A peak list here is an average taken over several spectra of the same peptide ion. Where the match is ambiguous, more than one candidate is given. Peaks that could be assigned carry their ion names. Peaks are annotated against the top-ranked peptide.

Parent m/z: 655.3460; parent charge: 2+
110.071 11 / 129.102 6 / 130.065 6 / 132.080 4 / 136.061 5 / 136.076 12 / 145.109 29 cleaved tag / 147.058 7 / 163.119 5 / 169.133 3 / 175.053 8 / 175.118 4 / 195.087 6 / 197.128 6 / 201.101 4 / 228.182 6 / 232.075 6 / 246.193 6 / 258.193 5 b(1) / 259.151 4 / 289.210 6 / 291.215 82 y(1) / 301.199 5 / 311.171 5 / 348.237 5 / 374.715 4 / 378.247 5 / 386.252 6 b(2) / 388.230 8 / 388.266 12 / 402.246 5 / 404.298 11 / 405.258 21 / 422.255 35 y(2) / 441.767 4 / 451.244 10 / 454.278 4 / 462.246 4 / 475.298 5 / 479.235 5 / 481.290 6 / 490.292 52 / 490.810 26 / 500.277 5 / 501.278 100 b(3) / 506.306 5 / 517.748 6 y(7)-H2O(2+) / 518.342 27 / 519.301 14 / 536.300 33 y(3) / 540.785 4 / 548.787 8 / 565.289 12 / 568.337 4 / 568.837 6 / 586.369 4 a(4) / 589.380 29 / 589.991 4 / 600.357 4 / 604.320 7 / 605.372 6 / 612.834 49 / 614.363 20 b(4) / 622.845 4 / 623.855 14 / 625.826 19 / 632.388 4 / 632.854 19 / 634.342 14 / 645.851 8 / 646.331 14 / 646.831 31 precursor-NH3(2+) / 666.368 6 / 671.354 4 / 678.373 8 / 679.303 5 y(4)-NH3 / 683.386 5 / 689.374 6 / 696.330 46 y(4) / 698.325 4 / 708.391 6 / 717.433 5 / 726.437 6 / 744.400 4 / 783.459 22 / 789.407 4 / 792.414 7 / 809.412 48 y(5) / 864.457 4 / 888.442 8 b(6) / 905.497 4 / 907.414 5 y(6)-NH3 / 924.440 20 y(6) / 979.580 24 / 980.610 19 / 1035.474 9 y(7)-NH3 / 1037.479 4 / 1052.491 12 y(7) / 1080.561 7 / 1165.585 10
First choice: (itraq4)-IQDLC(cam)NMK(itraq4) [high, 99%]
Modifications: an iTRAQ 4-plex tag on the N-terminus, carbamidomethylation on C5 and an iTRAQ 4-plex tag on K8
Elemental formula: C49[13C]6H96N14[15N]2O16S2
Stretches of unproven order: none

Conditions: The specimen is from Plasmodium falciparum. Fragmentation used: HCD.